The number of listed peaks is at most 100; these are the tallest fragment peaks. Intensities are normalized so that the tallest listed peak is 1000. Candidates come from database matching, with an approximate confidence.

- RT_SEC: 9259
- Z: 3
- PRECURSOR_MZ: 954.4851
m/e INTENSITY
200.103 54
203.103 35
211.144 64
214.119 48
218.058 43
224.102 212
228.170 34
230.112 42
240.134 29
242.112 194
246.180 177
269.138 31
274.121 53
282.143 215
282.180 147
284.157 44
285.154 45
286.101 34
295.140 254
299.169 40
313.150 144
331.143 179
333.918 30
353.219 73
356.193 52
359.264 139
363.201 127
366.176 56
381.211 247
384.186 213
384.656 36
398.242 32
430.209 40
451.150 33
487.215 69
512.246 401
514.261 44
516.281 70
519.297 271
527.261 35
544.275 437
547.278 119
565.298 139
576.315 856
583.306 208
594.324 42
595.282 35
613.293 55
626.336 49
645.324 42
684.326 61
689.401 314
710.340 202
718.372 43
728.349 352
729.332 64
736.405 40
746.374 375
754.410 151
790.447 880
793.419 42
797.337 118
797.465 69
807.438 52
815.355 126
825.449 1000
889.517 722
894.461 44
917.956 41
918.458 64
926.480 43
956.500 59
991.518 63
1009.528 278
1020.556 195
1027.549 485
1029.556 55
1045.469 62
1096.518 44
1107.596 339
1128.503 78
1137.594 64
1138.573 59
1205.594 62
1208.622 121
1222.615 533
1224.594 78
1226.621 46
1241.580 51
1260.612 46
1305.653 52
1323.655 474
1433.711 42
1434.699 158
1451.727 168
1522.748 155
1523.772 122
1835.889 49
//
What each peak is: y2 = 246.18, y3 = 359.26, y4 = 519.30, y5 = 576.32, y6 = 689.40, y7 = 790.45, y8 = 889.52, y9 = 1020.56, y10 = 1107.60, y11 = 1222.62, y12 = 1323.66, y13 = 1451.73, y14 = 1522.75, y18²⁺ = 917.96, b2 = 203.10, b6 = 583.31, b7 = 746.37, b9 = 956.50, b10 = 1027.55, y2-H2O = 228.17, y11-NH3 = 1205.59, y12-H2O = 1305.65, y13-H2O = 1433.71, y13-NH3 = 1434.70, y24-NH3²⁺ = 1224.59, b3-H2O = 282.14, b6-H2O = 565.30, b7-H2O = 728.35, b10-H2O = 1009.53, a7 = 718.37, AQ internal = 200.10, PL internal = 211.14, GC(+57.02) internal = 218.06, PGS-H2O internal = 224.10, QT internal = 230.11, PGS internal = 242.11, C(+57.02)L internal = 274.12, PLA internal = 282.18, APGS internal = 313.15, LGC(+57.02) internal = 331.14, PPSV internal = 381.21, PGSAA internal = 384.19, GC(+57.02)LV internal = 430.21, PGSAAQ internal = 512.25, PPSVY internal = 544.28, y18²⁺+i = 918.46
Top candidate: TTPPSVYPLAPGSAAQTN(+0.98)SMVTLGC(+57.02)LVK
P(correct): 99%
Chemical formula: C125H205N31O41S2
Calculated mass: 2860.4351 Da
Precursor error: -0.6 ppm
Explained intensity: 70%
Bonds covered: 18 of 27
Measured neutral mass: 2860.433 Da

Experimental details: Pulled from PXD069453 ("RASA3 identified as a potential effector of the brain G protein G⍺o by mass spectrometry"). This one is from Mus musculus. Protease: trypsin. Precursors were fragmented using HCD; instrument: Q Exactive Plus.